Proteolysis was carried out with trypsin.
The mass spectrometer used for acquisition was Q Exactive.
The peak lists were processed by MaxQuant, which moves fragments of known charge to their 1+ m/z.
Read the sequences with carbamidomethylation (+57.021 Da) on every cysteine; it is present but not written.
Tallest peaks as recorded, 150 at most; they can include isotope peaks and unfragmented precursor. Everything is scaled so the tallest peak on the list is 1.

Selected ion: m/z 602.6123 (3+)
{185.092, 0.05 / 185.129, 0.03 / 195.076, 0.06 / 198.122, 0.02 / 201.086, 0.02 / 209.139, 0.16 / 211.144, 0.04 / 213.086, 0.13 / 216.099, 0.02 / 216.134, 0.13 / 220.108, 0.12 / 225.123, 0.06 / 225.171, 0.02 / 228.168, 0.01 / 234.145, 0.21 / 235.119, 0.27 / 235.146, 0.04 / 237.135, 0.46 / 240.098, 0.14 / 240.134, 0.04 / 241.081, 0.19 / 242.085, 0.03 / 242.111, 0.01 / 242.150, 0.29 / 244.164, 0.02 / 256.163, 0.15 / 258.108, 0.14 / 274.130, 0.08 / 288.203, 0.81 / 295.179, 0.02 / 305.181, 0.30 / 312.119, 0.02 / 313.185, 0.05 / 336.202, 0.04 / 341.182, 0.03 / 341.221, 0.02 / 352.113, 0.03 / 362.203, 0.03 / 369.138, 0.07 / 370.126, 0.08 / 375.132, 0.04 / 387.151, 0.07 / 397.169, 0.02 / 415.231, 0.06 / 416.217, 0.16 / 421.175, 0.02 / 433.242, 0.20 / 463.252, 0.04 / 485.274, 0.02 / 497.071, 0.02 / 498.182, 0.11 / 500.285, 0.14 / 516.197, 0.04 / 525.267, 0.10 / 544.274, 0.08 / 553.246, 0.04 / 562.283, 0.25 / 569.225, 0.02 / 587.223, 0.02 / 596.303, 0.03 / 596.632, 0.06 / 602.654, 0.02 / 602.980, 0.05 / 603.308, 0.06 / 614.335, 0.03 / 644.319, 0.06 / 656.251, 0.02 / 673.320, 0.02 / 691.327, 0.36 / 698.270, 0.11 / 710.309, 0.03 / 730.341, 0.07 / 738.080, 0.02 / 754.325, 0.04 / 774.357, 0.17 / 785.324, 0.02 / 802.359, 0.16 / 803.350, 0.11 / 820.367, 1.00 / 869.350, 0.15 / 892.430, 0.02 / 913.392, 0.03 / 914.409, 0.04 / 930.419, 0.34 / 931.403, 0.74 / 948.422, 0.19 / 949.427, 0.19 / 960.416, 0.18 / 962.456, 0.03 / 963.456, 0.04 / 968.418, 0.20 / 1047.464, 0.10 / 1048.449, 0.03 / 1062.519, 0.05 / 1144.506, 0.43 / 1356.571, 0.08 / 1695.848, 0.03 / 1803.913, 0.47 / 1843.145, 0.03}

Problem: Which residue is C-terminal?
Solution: Arginine, written R.

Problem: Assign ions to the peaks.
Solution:
y2+ +LR: 288.20
y4+ +PD: 500.29
y5+ +N: 614.34
y6+ +C: 774.36
y8+ +GE: 960.42
y9+ +S: 1047.46
y10+ +P: 1144.51
y12+ +PD: 1356.57
b2+ +HP: 235.12
y5-H2O+: 596.30
b6-H2O+: 644.32
internal PSG: 242.11
internal PSK-H2O: 295.18
internal PSK: 313.19
internal KPD: 341.18
internal PDPS: 397.17
internal PSKPD: 525.27

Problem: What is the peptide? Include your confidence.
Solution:
1. HPSKPDPSGECNPDLR 0.99